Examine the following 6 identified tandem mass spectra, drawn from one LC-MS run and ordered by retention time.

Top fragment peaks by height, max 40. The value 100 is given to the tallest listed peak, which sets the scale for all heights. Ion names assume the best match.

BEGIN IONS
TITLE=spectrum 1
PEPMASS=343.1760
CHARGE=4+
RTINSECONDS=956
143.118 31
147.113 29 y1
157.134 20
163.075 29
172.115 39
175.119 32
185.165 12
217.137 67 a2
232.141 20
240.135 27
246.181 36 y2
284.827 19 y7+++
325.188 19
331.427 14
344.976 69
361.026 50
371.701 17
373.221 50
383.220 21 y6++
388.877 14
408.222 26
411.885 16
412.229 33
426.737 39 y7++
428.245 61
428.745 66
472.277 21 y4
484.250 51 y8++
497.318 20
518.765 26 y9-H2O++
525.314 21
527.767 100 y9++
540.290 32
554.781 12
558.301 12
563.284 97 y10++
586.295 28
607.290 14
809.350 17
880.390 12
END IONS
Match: MIASDSHRPEVK 99%

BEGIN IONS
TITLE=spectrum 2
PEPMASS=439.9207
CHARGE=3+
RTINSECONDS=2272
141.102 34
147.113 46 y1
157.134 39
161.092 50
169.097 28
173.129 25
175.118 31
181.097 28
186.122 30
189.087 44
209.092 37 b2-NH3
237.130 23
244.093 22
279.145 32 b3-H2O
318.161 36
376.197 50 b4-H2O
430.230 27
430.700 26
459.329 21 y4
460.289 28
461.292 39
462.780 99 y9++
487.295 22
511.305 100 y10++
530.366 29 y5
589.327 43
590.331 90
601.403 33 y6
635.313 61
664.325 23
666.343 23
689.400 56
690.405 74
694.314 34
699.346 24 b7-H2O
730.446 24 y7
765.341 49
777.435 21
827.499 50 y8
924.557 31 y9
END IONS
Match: QPAPPPEAAALKK 99%

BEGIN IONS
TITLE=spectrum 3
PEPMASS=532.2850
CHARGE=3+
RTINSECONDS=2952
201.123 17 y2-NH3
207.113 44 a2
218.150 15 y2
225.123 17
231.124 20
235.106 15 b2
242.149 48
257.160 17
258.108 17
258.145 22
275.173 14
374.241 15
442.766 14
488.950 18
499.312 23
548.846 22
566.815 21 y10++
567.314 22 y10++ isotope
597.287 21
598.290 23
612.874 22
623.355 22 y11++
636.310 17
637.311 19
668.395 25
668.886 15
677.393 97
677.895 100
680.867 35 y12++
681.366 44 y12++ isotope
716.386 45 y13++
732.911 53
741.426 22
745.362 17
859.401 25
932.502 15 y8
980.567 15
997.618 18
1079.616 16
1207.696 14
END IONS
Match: YADLTVEKETVQAK 90%

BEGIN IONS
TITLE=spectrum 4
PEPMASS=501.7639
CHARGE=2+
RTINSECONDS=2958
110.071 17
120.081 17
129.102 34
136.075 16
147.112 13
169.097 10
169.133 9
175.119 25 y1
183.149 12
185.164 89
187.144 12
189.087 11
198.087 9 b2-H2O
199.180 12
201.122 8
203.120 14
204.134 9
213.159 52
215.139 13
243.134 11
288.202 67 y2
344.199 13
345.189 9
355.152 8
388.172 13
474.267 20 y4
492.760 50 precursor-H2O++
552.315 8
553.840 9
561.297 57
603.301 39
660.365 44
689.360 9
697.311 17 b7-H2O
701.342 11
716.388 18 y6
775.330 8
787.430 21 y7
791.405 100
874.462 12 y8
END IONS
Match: QSALEADLR 99%
Further peaks fit a co-eluting peptide: VIMVGSGGVGK [z=2] - 147.112 = y1 | 204.134 = y2 | 213.159 = b2 | 344.199 = b3 | 561.297 = y7 | 660.365 = y8 | 791.405 = y9

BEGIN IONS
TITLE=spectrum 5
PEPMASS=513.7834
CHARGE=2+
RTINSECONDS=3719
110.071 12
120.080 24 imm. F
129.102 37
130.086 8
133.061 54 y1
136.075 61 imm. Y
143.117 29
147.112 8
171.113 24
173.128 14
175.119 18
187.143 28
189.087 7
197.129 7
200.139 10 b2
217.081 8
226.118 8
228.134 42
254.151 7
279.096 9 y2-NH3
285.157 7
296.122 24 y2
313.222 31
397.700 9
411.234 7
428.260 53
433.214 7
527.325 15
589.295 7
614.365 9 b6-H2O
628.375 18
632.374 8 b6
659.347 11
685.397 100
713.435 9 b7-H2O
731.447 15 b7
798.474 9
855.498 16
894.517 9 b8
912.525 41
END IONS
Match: KAFIATVYN 99%

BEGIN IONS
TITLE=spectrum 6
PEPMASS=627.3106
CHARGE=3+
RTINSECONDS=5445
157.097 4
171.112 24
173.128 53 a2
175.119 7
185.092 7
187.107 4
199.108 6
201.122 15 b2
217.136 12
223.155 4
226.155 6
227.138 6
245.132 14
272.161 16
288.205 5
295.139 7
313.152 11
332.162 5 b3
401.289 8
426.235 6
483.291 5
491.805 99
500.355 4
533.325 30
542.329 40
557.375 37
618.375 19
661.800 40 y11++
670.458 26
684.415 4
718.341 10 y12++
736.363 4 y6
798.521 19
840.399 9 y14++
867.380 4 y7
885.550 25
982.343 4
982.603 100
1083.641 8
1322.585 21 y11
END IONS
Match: TVMLIPDDKMSEIMEK 90%

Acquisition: The sample was sourced from Cricetulus griseus. Conditions of this sample: strain: CHO-K1 (monoclonal antibody producing); material: cells; medium: SFM-II; treatment: 37 °C (no shift). The digesting enzyme was trypsin. The instrument in this experiment was Orbitrap Eclipse; ions were fragmented by HCD.